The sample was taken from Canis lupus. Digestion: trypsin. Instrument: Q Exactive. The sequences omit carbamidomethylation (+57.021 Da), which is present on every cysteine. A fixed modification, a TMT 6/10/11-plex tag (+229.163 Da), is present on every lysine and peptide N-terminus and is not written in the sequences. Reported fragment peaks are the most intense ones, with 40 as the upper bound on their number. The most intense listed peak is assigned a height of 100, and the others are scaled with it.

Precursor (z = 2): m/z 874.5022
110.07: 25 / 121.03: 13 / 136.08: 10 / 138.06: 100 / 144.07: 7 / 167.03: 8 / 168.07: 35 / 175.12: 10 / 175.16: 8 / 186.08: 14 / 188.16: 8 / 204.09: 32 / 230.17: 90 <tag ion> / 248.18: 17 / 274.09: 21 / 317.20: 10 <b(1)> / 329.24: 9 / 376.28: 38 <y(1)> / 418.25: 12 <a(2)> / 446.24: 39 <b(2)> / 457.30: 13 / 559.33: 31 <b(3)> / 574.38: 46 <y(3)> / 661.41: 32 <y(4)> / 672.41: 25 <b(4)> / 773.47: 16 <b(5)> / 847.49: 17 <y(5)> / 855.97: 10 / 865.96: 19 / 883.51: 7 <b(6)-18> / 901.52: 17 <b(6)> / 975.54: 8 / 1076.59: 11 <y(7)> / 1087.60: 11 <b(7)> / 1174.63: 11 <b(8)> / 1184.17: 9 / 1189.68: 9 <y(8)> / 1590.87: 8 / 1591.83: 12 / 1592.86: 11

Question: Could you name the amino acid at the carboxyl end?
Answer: Lysine, written K.

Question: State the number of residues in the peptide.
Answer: Peptide length = 11 residues.

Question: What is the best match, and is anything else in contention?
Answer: SEILTQWSPTK [high]

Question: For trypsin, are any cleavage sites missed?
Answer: No.

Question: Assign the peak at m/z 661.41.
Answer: At m/z 661.41 the ion is y(4), which denotes the last 4 residues (SPTK), charge 1+.

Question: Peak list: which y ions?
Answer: y1, y3, y4, y5, y7 and y8.

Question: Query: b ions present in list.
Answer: b1, b2, b3, b4, b5, b6, b7 and b8.